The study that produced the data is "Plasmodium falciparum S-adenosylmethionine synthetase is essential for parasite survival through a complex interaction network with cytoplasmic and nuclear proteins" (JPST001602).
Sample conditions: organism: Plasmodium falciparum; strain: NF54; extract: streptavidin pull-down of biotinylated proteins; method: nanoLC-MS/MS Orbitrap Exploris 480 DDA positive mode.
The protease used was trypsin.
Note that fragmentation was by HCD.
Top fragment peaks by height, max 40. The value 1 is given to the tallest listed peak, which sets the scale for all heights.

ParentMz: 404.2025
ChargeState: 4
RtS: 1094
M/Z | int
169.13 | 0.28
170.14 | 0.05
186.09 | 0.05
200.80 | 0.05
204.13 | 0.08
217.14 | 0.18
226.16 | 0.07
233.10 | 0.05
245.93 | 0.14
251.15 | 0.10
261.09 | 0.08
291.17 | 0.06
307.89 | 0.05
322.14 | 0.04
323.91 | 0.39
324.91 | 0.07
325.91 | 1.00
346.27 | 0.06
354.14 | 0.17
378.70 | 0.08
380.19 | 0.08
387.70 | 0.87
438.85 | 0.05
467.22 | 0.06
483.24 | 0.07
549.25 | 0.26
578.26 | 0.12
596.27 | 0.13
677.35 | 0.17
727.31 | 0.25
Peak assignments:
ion	m/z
y(2)	204.13
y(3)	291.17
y(5)	549.25
y(6)	677.35
y(7)²⁺	387.70
y(7)-H2O²⁺	378.70
a(2)	217.14
int. HTD	354.14
int. ELH	380.19
Peptide: LMELHTDPKEESGK (90%)
Elemental formula: C68H112N18O25S
Theoretical neutral mass: 1612.7767 Da
Error: +2.6 ppm
Explained intensity: 38%
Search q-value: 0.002